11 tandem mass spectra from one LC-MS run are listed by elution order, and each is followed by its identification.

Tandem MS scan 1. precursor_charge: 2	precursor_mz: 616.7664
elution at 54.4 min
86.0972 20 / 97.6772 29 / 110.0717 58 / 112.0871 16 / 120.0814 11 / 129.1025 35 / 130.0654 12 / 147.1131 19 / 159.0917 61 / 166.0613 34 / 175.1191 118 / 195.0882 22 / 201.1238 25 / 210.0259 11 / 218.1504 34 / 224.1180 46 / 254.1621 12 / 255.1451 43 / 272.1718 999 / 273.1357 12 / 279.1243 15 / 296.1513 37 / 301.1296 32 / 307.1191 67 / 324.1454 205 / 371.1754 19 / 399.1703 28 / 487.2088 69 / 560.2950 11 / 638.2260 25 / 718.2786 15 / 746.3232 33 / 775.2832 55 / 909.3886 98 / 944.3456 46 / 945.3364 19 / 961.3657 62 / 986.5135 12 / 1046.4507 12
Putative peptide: WHYC[+57.0215]AQDPR - 99%
Bonds covered: 6 of 8
From protein: Uncharacterized protein (LtaPh_3011300, A0A640KT38)
Measured neutral mass: 1231.518 Da
Order not fixed by the main ion series: C4-A5, Q6-D7
Fragment ions: imm H (110.0717); imm R-NH3 (112.0871); imm W (159.0917); y1 (175.1191); y2-H2O (254.1621); y2-NH3 (255.1451); y2 (272.1718); int HY-CO (273.1357); a2 (296.1513); int HY (301.1296); b2 (324.1454); b3 (487.2088); b5 (718.2786); y6 (746.3232); y7 (909.3886); b7 (961.3657); y8 (1046.4507)

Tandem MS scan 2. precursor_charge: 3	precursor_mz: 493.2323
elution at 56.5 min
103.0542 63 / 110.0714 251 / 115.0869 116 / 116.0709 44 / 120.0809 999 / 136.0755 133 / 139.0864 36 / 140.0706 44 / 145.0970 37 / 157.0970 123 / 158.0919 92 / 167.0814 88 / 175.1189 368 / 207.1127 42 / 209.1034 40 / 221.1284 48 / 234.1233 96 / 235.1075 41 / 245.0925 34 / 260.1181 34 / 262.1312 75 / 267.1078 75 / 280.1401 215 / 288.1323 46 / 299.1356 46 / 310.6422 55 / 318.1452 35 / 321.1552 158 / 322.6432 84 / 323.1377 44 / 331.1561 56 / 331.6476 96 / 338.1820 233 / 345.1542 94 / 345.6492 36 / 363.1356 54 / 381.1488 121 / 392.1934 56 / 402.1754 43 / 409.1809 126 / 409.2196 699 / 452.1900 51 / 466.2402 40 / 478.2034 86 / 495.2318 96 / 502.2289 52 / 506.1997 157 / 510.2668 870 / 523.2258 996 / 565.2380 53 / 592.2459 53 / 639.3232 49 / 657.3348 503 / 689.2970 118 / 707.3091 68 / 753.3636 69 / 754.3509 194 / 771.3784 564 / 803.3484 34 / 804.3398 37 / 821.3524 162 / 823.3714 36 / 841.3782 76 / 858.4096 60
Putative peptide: AAHENPSNFTAYR - 99%
Bonds covered: 10 of 12
From protein: Uncharacterized protein (LtaPh_0801200, A0A640KAH6)
Measured neutral mass: 1476.675 Da
Order not fixed by the main ion series: A1-H3
Fragment ions: imm H (110.0714); a2 (115.0869); imm F (120.0809); imm Y (136.0755); y1-NH3 (158.0919); y1 (175.1189); int AY-CO (207.1127); int AH (209.1034); int AY (235.1075); b3-H2O (262.1312); int HE (267.1078); b3 (280.1401); int NPS (299.1356); b6++ (310.6422); y2-NH3 (321.1552); y2 (338.1820); b7-H2O++ (345.1542); b7-NH3++ (345.6492); int HEN (381.1488); y3-NH3 (392.1934); b8-H2O++ (402.1754); b4 (409.1809); y3 (409.2196); int AHEN (452.1900); int HENP (478.2034); a5 (495.2318); b5-NH3 (506.1997); y4 (510.2668); b5 (523.2258); y5-H2O (639.3232); y5 (657.3348); b7-H2O (689.2970); b7 (707.3091); y6-H2O (753.3636); y6-NH3 (754.3509); y6 (771.3784); b8-H2O (803.3484); b8 (821.3524); y7-NH3 (841.3782); y7 (858.4096)

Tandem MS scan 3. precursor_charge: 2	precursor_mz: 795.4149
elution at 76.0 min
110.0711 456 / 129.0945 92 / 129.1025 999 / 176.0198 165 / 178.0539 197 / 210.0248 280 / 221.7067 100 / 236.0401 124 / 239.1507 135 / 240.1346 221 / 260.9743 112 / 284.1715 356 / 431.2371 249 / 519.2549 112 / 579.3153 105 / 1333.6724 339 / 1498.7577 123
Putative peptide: KQFDVQYHIFHK - 90%
Bonds covered: 4 of 11
From protein: Superoxide dismutase, putative (LtaPh_3027600, A0A640KMR3)
Measured neutral mass: 1588.815 Da
Order not fixed by the main ion series: K1-Q2, F3-D4, V5-I9, H11-K12
Fragment ions: imm H (110.0711); y1-H2O (129.1025); b2-H2O (239.1507); b2-NH3 (240.1346); y2 (284.1715); y3 (431.2371); b4 (519.2549); y10 (1333.6724)

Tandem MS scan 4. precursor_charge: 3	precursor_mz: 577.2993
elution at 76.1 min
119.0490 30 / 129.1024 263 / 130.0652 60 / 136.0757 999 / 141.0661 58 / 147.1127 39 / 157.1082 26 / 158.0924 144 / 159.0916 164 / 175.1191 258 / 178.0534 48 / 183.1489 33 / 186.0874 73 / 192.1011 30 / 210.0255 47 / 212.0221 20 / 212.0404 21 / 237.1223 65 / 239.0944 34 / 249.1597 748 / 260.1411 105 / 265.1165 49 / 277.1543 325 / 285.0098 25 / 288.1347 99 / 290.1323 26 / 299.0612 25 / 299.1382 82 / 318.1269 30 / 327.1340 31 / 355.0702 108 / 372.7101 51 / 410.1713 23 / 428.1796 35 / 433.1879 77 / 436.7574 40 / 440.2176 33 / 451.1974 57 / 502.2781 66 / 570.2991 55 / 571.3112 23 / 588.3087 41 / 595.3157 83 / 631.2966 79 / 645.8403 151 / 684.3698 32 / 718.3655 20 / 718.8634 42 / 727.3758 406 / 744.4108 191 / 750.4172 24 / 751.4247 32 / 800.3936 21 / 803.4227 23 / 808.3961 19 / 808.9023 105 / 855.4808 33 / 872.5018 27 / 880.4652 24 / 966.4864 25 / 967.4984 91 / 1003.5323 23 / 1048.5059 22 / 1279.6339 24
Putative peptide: IYYTWMKPGSATRR - 99%
Bonds covered: 8 of 13
From protein: Uncharacterized protein (LtaPh_3618400, A0A640KW77)
Measured neutral mass: 1728.876 Da
Order not fixed by the main ion series: P8-R13
Fragment ions: imm Y (136.0757); y1-H2O (157.1082); y1-NH3 (158.0924); imm W (159.0916); y1 (175.1191); int YT-CO (237.1223); a2 (249.1597); int MK (260.1411); int YT (265.1165); b2 (277.1543); int TW (288.1347); int WM-CO (290.1323); int YY-CO (299.1382); int WM (318.1269); int YY (327.1340); y7++ (372.7101); int YYT-H2O (410.1713); int YYT (428.1796); int YTW-H2O (433.1879); y8++ (436.7574); b3 (440.2176); int YTW (451.1974); y9++ (502.2781); int PGSATR (570.2991); y10++ (595.3157); y11++ (645.8403); y12-H2O++ (718.3655); y12-NH3++ (718.8634); y12++ (727.3758); y7 (744.4108); y13-NH3++ (800.3936); y13++ (808.9023); y8-NH3 (855.4808); y8 (872.5018)

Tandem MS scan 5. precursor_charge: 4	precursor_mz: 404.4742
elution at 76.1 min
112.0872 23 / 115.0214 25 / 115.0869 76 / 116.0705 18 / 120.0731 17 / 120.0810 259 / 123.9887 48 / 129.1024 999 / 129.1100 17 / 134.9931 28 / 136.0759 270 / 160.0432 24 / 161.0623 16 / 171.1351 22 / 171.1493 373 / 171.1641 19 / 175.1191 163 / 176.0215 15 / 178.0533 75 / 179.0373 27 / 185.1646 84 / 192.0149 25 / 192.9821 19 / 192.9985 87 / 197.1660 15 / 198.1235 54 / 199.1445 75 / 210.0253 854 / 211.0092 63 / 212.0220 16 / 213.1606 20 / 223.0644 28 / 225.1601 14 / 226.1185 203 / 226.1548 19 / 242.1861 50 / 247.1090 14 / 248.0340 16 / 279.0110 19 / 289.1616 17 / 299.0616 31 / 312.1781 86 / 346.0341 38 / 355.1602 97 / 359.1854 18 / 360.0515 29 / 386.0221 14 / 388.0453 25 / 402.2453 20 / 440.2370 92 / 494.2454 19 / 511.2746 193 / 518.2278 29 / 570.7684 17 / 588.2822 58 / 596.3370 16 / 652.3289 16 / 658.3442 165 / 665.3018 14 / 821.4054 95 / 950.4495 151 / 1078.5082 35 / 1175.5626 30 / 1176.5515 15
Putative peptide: VVLKPQEYFAQHR - 99%
Bonds covered: 11 of 12
From protein: Uncharacterized protein (LtaPh_2101100, A0A640KF63)
Measured neutral mass: 1613.868 Da
Order not fixed by the main ion series: none
Fragment ions: imm R-NH3 (112.0872); imm F (120.0810); imm Y (136.0759); a2 (171.1493); y1 (175.1191); b2 (199.1445); y2 (312.1781); int PQE (355.1602); y3 (440.2370); y4-NH3 (494.2454); y4 (511.2746); int PQEY (518.2278); y9++ (588.2822); y10++ (652.3289); y5 (658.3442); y6 (821.4054); y7 (950.4495); y8 (1078.5082); y9 (1175.5626)

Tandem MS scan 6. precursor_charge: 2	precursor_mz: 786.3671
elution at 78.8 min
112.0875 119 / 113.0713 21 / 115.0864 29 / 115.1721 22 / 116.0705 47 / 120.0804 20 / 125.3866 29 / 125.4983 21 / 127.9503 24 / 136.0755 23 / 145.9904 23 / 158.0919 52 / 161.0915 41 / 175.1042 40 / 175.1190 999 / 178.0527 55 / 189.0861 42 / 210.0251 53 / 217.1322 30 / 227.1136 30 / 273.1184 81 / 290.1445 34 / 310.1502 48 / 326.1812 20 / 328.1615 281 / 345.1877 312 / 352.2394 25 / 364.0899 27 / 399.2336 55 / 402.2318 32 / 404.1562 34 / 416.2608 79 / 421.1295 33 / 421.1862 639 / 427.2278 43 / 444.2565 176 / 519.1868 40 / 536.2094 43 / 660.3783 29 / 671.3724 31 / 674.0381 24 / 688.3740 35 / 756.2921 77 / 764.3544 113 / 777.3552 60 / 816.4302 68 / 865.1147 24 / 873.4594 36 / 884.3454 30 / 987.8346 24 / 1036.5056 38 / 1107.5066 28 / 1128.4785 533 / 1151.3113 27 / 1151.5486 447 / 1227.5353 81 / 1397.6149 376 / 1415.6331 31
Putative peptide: TSRVPFQGYDMDR - 99%
Bonds covered: 10 of 12
From protein: Uncharacterized protein (LtaPh_2719700, A0A640KKQ5)
Measured neutral mass: 1570.720 Da
Order not fixed by the main ion series: T1-S2, P5-F6
Fragment ions: imm R-NH3 (112.0875); imm F (120.0804); imm Y (136.0755); y1-NH3 (158.0919); a2 (161.0915); y1 (175.1190); b2 (189.0861); y2-NH3 (273.1184); y2 (290.1445); b3-NH3 (328.1615); b3 (345.1877); y3-NH3 (404.1562); a4 (416.2608); y3 (421.1862); b4-NH3 (427.2278); b4 (444.2565); y4-NH3 (519.1868); y4 (536.2094); a6 (660.3783); b6 (688.3740); y6 (756.2921); p-H2O++ (777.3552); b7 (816.4302); b8 (873.4594); y7 (884.3454); b9 (1036.5056); y9 (1128.4785); b10 (1151.5486); y10 (1227.5353); b12 (1397.6149)

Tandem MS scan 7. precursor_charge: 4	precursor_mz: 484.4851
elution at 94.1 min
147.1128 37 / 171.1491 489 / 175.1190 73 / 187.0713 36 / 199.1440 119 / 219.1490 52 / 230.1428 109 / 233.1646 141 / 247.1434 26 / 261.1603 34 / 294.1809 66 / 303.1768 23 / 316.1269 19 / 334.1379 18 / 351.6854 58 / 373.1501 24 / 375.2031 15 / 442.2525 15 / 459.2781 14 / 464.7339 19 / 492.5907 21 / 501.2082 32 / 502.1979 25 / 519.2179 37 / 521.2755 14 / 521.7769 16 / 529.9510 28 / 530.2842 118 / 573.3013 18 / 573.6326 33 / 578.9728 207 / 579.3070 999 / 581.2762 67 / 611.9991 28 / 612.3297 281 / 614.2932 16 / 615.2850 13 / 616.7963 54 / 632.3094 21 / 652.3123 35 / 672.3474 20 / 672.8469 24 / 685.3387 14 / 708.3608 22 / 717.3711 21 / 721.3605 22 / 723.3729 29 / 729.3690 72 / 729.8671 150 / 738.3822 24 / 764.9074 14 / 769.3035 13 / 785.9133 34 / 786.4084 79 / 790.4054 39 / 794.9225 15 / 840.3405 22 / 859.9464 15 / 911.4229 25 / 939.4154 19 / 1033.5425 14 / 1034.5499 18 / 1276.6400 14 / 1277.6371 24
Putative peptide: QGFGELAAGGDMDRHVFK - 90%
Bonds covered: 6 of 17
From protein: Trichohyalin (LtaPh_2210000, A0A640KG94)
Measured neutral mass: 1933.911 Da
Order not fixed by the main ion series: Q1-E5, G9-V16
Fragment ions: y1 (147.1128); y2 (294.1809); b3-NH3 (316.1269); b4-NH3 (373.1501); b5-H2O (501.2082); b5-NH3 (502.1979); b5 (519.2179); y10++ (581.2762); b6-H2O (614.2932); b6-NH3 (615.2850); y11++ (616.7963); b6 (632.3094); y12++ (652.3123); b7-H2O (685.3387)

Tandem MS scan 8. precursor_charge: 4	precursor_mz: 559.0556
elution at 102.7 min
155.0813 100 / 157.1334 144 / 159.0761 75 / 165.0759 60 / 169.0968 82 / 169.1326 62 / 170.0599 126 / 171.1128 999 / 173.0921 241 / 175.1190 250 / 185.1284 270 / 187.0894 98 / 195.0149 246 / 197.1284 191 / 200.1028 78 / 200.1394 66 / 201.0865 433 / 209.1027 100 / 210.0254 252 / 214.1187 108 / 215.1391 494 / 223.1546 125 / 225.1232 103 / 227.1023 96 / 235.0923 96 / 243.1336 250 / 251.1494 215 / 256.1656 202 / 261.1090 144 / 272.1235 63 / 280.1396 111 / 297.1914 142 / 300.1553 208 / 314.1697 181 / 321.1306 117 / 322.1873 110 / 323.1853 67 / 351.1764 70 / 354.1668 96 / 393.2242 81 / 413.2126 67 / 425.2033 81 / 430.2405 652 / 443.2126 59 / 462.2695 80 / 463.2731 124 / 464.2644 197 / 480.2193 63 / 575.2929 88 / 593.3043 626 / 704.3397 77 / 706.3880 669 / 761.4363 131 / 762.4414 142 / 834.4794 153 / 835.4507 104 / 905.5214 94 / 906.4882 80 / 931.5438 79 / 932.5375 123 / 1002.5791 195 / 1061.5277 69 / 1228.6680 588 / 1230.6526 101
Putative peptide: VAELEAAAHLPEPAKLYPGTR - 99%
Bonds covered: 10 of 20
From protein: Uncharacterized protein (LtaPh_2316300, A0A640KGG8)
Measured neutral mass: 2232.193 Da
Order not fixed by the main ion series: V1-A2, L4-L10, P11-E12, P18-T20
Fragment ions: b2 (171.1128); y1 (175.1190); int AAA (214.1187); int EAA (272.1235); int AAH (280.1396); int PAK (297.1914); b3 (300.1553); int AEL (314.1697); int AHL (322.1873); int AAAH (351.1764); int AAHL (393.2242); y4-NH3 (413.2126); y4 (430.2405); int AELE (443.2126); y5-H2O (575.2929); y5 (593.3043); y6 (706.3880); y7 (834.4794); y8 (905.5214); y9 (1002.5791); y11 (1228.6680)

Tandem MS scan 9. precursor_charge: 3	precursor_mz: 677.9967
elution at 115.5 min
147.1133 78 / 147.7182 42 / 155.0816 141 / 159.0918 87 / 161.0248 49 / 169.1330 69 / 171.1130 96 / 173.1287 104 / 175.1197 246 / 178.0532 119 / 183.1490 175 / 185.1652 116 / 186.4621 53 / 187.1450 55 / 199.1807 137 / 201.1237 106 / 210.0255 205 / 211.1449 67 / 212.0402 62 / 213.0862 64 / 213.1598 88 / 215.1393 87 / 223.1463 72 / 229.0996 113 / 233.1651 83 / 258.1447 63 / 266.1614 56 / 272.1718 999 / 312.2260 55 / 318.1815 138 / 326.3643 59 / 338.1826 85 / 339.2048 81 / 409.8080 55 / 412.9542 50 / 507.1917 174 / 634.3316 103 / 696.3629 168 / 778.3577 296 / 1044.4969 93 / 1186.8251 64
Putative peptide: SLHKYNWDPLPMYDPR - 90%
Bonds covered: 6 of 15
From protein: Uncharacterized protein (LtaPh_3307201, A0A640KRR6)
Measured neutral mass: 2030.968 Da
Order not fixed by the main ion series: S1-L2, K4-D8, P9-L10, P11-D14
Fragment ions: imm W (159.0918); a2 (173.1287); y1 (175.1197); b2 (201.1237); y2 (272.1718); b3 (338.1826); int PMYD (507.1917); y6 (778.3577); b8 (1044.4969)

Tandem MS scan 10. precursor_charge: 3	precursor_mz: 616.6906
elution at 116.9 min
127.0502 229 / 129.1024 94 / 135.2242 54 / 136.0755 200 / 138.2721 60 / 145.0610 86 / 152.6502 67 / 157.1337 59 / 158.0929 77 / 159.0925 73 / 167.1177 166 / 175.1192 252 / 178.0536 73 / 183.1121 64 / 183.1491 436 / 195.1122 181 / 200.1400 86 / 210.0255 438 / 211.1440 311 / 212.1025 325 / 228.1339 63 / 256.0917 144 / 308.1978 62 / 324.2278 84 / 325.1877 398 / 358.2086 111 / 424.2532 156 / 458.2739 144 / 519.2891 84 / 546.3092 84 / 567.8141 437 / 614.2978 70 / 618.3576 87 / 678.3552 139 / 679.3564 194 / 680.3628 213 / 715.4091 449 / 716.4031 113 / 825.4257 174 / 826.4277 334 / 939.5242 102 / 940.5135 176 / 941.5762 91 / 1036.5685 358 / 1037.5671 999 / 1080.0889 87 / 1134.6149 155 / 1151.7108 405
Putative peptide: GSEPNLVPLLLPSKEVR - 90%
Bonds covered: 6 of 16
Measured neutral mass: 1847.050 Da
Order not fixed by the main ion series: G1-S2, E3-V7, P8-L9, S13-V16
Fragment ions: b2-H2O (127.0502); b2 (145.0610); y1-NH3 (158.0929); y1 (175.1192); b3-H2O (256.0917); int PLL (324.2278); int PNL (325.1877); y6++ (358.2086); int PNLV (424.2532); y5 (618.3576); y6 (715.4091); y8 (941.5762); y10 (1151.7108)

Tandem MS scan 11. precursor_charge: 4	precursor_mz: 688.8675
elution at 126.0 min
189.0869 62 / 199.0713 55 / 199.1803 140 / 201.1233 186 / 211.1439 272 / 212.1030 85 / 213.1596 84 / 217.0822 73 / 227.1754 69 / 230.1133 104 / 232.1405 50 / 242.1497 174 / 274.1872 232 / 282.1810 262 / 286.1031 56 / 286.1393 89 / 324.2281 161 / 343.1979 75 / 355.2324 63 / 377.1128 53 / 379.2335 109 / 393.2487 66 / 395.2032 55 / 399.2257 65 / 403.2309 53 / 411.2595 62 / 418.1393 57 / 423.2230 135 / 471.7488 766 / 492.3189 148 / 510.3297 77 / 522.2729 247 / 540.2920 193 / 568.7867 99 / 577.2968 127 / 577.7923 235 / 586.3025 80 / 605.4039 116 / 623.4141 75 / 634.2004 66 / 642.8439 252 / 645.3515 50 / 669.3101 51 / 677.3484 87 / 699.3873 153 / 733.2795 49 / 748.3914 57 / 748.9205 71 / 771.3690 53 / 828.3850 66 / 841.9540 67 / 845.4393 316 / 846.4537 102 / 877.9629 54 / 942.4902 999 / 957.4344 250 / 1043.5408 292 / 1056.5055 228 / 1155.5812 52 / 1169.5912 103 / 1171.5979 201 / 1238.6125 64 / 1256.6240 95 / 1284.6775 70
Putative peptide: LSVPLLSEC[+57.0215]AGEVLIQTPPAHHEVR - 99%
Bonds covered: 16 of 24
From protein: Uncharacterized protein (LtaPh_3120300, A0A640KQ07)
Measured neutral mass: 2751.441 Da
Order not fixed by the main ion series: L1-S2, V3-L5, S7-A10, G11-E12, V24-R25
Fragment ions: int SE-CO (189.0869); int SE-H2O (199.0713); int LL-CO (199.1803); b2 (201.1233); int PL (211.1439); int QT-H2O (212.1030); int VL (213.1596); int SE (217.0822); int LL (227.1754); int QT (230.1133); int IQ (242.1497); y2 (274.1872); b3-H2O (282.1810); int GEV (286.1393); int PLL (324.2281); int IQT (343.1979); int LIQ (355.2324); int SEC[+57.0215] (377.1128); b4-H2O (379.2335); int GEVL (399.2257); y3 (403.2309); int PLLS (411.2595); int EC[+57.0215]AG (418.1393); y7++ (423.2230); y8++ (471.7488); b5-H2O (492.3189); b5 (510.3297); y9++ (522.2729); y4 (540.2920); y10-H2O++ (577.2968); y10-NH3++ (577.7923); y10++ (586.3025); b6-H2O (605.4039); b6 (623.4141); y11++ (642.8439); int PPAHHE (669.3101); y5 (677.3484); y12++ (699.3873); y6 (748.3914); y13++ (748.9205); y15++ (841.9540); y7 (845.4393); y8 (942.4902); y9 (1043.5408); y10 (1171.5979); b12-H2O (1238.6125); b12 (1256.6240); y11 (1284.6775)

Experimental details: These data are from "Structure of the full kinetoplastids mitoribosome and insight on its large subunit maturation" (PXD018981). The study's record names Leishmania tarentolae and Trypanosoma cruzi cruzi. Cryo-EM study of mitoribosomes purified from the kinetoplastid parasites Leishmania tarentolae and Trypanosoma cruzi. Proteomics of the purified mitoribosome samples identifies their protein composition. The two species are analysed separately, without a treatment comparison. Proteins precipitated in cold ammonium acetate/methanol, digested with trypsin, analysed by nanoLC-MS/MS on a Q Exactive Plus with EASY-nanoLC 1000, label-free. Peptides were produced with trypsin as the protease. Peptides were fragmented with HCD.